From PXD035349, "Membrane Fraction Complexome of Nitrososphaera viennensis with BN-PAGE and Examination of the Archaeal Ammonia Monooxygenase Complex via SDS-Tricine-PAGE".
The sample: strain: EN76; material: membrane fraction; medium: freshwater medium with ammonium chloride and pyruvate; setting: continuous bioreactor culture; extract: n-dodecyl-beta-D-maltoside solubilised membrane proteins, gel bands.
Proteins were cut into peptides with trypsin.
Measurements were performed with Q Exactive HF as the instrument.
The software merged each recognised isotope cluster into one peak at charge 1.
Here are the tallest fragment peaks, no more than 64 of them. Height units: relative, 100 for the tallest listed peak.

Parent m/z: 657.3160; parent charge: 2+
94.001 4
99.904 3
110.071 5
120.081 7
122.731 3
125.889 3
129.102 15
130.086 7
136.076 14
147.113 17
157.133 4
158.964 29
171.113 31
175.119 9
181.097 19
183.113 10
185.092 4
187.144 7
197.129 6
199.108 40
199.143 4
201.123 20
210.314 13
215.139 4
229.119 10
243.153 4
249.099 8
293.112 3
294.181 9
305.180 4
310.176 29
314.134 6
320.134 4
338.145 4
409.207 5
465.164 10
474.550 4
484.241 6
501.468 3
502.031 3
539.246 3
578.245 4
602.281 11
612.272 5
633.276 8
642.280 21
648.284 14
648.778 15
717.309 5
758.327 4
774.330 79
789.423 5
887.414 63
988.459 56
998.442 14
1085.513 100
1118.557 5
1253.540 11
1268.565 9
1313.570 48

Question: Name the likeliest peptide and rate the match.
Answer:
1. LDPTIGDYEYK - 99%

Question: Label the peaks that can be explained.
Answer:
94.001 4 ?
99.904 3 ?
110.071 5 ?
120.081 7 ?
122.731 3 ?
125.889 3 ?
129.102 15 y1-H2O
130.086 7 y1-NH3
136.076 14 Y immonium
147.113 17 y1
157.133 4 ?
158.964 29 ?
171.113 31 internal-IG
175.119 9 ?
181.097 19 internal-PT-H2O
183.113 10 ?
185.092 4 ?
187.144 7 internal-TI-CO
197.129 6 internal-TI-H2O
199.108 40 internal-PT
199.143 4 ?
201.123 20 a2
210.314 13 ?
215.139 4 internal-TI
229.119 10 b2
243.153 4 ?
249.099 8 ?
293.112 3 internal-YE
294.181 9 ?
305.180 4 ?
310.176 29 y2
314.134 6 internal-DPT
320.134 4 ?
338.145 4 ?
409.207 5 b4-H2O
465.164 10 internal-GDYE
474.550 4 ?
484.241 6 internal-PTIGD
501.468 3 ?
502.031 3 ?
539.246 3 ?
578.245 4 ?
602.281 11 y4
612.272 5 ?
633.276 8 ?
642.280 21 ?
648.284 14 ?
648.778 15 ?
717.309 5 y5
758.327 4 ?
774.330 79 y6
789.423 5 ?
887.414 63 y7
988.459 56 y8
998.442 14 ?
1085.513 100 y9
1118.557 5 ?
1253.540 11 ?
1268.565 9 ?
1313.570 48 ?

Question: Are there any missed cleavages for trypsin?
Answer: No site was missed.

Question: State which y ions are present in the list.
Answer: y1, y2, y4, y5, y6, y7, y8 and y9.